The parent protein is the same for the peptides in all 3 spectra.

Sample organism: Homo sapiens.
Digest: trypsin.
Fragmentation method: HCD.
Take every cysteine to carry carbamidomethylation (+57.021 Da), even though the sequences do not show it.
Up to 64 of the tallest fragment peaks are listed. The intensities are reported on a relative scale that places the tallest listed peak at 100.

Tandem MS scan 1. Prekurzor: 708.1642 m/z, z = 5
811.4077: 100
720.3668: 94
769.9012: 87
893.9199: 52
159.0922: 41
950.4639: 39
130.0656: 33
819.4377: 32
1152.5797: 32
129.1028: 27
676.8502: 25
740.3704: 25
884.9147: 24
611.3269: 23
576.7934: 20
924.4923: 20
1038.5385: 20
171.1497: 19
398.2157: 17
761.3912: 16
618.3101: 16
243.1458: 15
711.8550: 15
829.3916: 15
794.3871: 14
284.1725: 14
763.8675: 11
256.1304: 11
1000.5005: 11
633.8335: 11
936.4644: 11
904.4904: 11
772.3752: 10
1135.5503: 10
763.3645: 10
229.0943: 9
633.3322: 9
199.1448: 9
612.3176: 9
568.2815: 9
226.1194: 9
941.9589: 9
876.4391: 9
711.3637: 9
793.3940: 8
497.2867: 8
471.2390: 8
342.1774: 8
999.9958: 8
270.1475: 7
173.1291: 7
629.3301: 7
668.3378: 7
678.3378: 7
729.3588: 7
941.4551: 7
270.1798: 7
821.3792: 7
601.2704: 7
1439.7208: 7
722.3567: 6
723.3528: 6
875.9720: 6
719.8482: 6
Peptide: KNPMFKFETTMTSWGLVVSSINNIAENVNHK
P(correct): 0.99
Interpreted peaks: y2 (284.1725), y3 (398.2157), y4 (497.2867), y5 (611.3269), y6 (740.3704), y7 (811.4077), y8 (924.4923), y9 (1038.5385), y10 (1152.5797), y10 2+ (576.7934), y11 2+ (633.3322), y12 2+ (676.8502), y13 (1439.7208), y13 2+ (720.3668), y14 2+ (769.9012), y15 2+ (819.4377), y16 2+ (875.9720), y17 2+ (904.4904), b2 (243.1458), b4 (471.2390), b5 (618.3101), b13 2+ (772.3752), b15 2+ (893.9199), b16 2+ (950.4639), b17 2+ (999.9958), y1-H2O (129.1028), y6-H2O (722.3567), y7-H2O (793.3940), y7-NH3 (794.3871), y10-NH3 (1135.5503), y10-NH3 2+ (568.2815), y12-NH3 2+ (668.3378), y13-H2O 2+ (711.3637), y13-NH3 2+ (711.8550), y14-NH3 2+ (761.3912), b2-NH3 (226.1194), b7-NH3 (876.4391), b12-H2O 2+ (719.8482), b13-H2O 2+ (763.3645), b15-H2O 2+ (884.9147), b16-H2O 2+ (941.4551), internal VV-CO (171.1497), internal VV (199.1448), internal NN (229.0943), internal GLV (270.1798), internal INN (342.1774), Imm-W (159.0922), y11 2+ M+1 (633.8335), b13-H2O 2+ M+1 (763.8675), b16-H2O 2+ M+1 (941.9589), b17 2+ M+1 (1000.5005)

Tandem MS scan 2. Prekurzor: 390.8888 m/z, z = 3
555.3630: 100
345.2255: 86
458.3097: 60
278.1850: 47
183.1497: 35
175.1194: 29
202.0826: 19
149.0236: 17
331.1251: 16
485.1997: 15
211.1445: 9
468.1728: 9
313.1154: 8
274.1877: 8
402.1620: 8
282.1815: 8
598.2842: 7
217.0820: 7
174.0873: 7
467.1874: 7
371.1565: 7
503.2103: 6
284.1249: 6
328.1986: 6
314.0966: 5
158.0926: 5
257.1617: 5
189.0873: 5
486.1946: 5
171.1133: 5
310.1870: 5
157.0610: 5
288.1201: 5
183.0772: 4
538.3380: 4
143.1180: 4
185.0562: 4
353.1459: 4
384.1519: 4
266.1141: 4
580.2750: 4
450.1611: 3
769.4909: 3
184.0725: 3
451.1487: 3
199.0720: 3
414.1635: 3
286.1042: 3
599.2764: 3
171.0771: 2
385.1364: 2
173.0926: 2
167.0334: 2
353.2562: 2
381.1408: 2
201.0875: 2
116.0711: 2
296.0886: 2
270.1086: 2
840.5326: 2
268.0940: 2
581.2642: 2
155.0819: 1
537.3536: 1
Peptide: NSEATLPIAVR
P(correct): 0.99
Interpreted peaks: y1 (175.1194), y2 (274.1877), y3 (345.2255), y4 (458.3097), y5 (555.3630), y5 2+ (278.1850), y7 (769.4909), y8 (840.5326), b2 (202.0826), b3 (331.1251), b4 (402.1620), b5 (503.2103), y1-NH3 (158.0926), y2-NH3 (257.1617), y3-NH3 (328.1986), y5-NH3 (538.3380), b2-H2O (184.0725), b2-NH3 (185.0562), b3-H2O (313.1154), b3-NH3 (314.0966), b4-H2O (384.1519), b4-NH3 (385.1364), b5-H2O (485.1997), b6-H2O (598.2842), a2 (174.0873), internal AV-CO (143.1180), internal AT-H2O (155.0819), internal AV (171.1133), internal AT (173.0926), internal EA-H2O (183.0772), internal LP-CO (183.1497), internal SE-CO (189.0873), internal SE-H2O (199.0720), internal EA (201.0875), internal LP (211.1445), internal SE (217.0820), internal SEA-H2O (270.1086), internal PIA (282.1815), internal SEA (288.1201)

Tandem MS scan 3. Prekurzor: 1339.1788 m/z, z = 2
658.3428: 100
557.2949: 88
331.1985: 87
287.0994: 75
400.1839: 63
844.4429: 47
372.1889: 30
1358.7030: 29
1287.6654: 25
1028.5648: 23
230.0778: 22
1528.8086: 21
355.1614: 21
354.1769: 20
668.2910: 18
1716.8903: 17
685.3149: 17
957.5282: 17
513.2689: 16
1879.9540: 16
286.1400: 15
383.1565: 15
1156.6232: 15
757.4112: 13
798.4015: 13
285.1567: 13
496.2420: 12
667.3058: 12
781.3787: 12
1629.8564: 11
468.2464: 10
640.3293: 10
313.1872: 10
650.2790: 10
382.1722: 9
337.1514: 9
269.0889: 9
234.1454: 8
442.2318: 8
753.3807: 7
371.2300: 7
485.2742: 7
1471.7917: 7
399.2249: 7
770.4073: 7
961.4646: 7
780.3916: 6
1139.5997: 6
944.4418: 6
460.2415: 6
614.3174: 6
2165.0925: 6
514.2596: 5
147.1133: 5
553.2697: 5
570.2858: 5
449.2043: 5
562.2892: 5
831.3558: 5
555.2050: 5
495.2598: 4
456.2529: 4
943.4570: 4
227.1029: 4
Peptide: DNGIIGDIYSTGLAMQALSVTPEPSK
P(correct): 0.99
Interpreted peaks: y1 (147.1133), y2 (234.1454), y3 (331.1985), y4 (460.2415), y5 (557.2949), y6 (658.3428), y7 (757.4112), y8 (844.4429), y9 (957.5282), y10 (1028.5648), y11 (1156.6232), y12 (1287.6654), y13 (1358.7030), y14 (1471.7917), y15 (1528.8086), y16 (1629.8564), y17 (1716.8903), y18 (1879.9540), y21 (2165.0925), b2 (230.0778), b3 (287.0994), b4 (400.1839), b5 (513.2689), b6 (570.2858), b7 (685.3149), b8 (798.4015), b9 (961.4646), y3-H2O (313.1872), y4-H2O (442.2318), y6-H2O (640.3293), b3-H2O (269.0889), b4-H2O (382.1722), b4-NH3 (383.1565), b5-H2O (495.2598), b5-NH3 (496.2420), b7-H2O (667.3058), b7-NH3 (668.2910), b8-H2O (780.3916), b8-NH3 (781.3787), b9-H2O (943.4570), b9-NH3 (944.4418), a4 (372.1889), a5 (485.2742), a8 (770.4073), internal PE (227.1029), internal NGI (285.1567), internal IGD (286.1400), internal ALSV (371.2300), internal IIGD (399.2249), internal GDIY (449.2043)

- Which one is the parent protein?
  Cobalamin binding intrinsic factor (CBLIF, P27352).

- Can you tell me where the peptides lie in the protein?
  NSEATLPIAVR (146-156), DNGIIGDIYSTGLAMQALSVTPEPSK (216-241), KNPMFKFETTMTSWGLVVSSINNIAENVNHK (353-383).

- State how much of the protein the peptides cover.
  68 out of 417 residues (16%).